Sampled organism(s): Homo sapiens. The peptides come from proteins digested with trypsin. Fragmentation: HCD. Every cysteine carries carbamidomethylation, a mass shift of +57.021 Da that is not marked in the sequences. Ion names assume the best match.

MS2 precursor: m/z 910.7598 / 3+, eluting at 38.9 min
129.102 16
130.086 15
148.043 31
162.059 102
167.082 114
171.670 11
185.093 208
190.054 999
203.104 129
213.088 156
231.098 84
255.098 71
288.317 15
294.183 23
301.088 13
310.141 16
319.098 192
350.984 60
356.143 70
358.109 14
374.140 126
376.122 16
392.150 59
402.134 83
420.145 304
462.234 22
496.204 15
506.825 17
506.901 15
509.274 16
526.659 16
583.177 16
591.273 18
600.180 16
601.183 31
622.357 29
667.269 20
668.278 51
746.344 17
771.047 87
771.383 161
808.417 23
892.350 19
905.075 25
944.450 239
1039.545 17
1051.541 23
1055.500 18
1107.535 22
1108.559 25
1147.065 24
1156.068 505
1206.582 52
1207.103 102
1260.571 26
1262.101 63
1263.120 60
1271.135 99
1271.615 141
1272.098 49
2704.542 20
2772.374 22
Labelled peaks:
462.234	y3
591.273	y4
944.450	y7
1260.571	y10
1107.535	y19^2
1156.068	y20^2
771.047	y20^3
1206.582	y21^2
190.054	b1
319.098	b2
420.145	b3
129.102	y1-H2O
130.086	y1-NH3
1147.065	y20-H2O^2
1262.101	y22-H2O^2
255.098	b2-CH4SO
301.088	b2-H2O
356.143	b3-CH4SO
402.134	b3-H2O
162.059	a1
392.150	a3
905.075	precursor-NH3^3
203.104	int(ET-CO)
213.088	int(ET-H2O)
231.098	int(ET)
294.183	int(PPV)
509.274	int(PPVNT)
622.357	int(PPVNTI)
771.383	y20^3 M+1
Leading candidate: (ac)-M(ox)ETPPVNTIGEKDTSQPQQEWEK
Estimated probability: 0.90
Chemical formula: C116H180N30O44S; Calculated mass: 2729.2490 Da; Mass error: +3.1 ppm; Cleavages seen: 8 of 22; Protein: FK506-binding protein-like (FKBPL, Q9UIM3); Species: Homo sapiens; Measured neutral mass: 2729.258 Da; Residues the ladder does not order: P5-D13, T14-Q16, P17-Q19, W21-K23